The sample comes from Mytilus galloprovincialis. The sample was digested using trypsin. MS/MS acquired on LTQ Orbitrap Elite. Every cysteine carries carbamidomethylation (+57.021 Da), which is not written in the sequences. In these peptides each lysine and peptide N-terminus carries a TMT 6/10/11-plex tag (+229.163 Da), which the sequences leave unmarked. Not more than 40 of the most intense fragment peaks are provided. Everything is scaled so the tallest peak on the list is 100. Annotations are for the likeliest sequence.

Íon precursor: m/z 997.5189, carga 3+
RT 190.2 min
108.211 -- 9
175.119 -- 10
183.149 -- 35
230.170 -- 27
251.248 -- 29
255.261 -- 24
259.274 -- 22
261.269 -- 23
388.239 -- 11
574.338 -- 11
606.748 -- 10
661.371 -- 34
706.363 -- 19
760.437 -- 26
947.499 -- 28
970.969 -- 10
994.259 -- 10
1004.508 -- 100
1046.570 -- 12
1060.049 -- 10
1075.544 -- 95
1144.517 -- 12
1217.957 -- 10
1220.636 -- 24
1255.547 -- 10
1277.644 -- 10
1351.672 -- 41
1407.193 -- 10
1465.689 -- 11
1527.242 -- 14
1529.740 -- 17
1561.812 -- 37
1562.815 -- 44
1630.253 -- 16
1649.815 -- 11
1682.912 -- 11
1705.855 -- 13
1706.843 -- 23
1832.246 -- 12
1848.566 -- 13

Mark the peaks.
m/z 175.119: y1
m/z 230.170: tag ion
m/z 388.239: b2
m/z 574.338: b4
m/z 661.371: b5
m/z 706.363: y6
m/z 760.437: b6
m/z 947.499: y8
m/z 1004.508: b8
m/z 1046.570: y9
m/z 1075.544: b9
m/z 1220.636: y11
m/z 1351.672: y12
m/z 1561.812: y14
m/z 1562.815: y14 iso1
m/z 1705.855: y16

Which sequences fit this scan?
1. ASVSSVEDAPIGSPIMSSVLQGQFQAR, near certain